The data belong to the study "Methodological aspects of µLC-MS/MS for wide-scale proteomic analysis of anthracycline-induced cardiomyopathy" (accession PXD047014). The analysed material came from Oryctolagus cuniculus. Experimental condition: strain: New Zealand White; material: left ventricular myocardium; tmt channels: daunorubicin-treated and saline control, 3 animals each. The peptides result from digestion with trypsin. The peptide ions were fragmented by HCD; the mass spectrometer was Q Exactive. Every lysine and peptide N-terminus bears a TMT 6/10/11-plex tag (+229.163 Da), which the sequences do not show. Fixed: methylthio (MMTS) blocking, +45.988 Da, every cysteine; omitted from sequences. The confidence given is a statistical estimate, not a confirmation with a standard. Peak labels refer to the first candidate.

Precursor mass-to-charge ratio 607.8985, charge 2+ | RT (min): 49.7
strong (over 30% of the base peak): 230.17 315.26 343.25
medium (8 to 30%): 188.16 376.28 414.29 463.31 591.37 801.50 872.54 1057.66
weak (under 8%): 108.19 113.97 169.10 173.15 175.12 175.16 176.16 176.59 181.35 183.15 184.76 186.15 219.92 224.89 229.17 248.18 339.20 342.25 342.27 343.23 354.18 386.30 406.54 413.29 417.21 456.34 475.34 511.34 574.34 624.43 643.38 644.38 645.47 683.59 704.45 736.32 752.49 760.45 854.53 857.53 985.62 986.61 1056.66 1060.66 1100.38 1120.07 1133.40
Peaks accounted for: 169.10 -> internal-AP, 230.17 -> cleaved tag, 315.26 -> a1, 339.20 -> internal-PIQ, 343.25 -> b1, 376.28 -> y1, 386.30 -> a2, 414.29 -> b2, 463.31 -> y2, 511.34 -> b3, 574.34 -> y3-NH3, 591.37 -> y3, 624.43 -> b4, 704.45 -> y4, 752.49 -> b5, 801.50 -> y5, 854.53 -> y6-H2O, 872.54 -> y6
Proposed sequence: IAPIQSK
P(correct): 99%
Calculated mass: 1213.7800 Da
Precursor mass error: +2.0 ppm
Explained intensity: 73%
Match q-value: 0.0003
From protein: Adenylate kinase 4, mitochondrial (AK4, G1SYD2)
Organism: Oryctolagus cuniculus
Precursor neutral mass: 1213.782 Da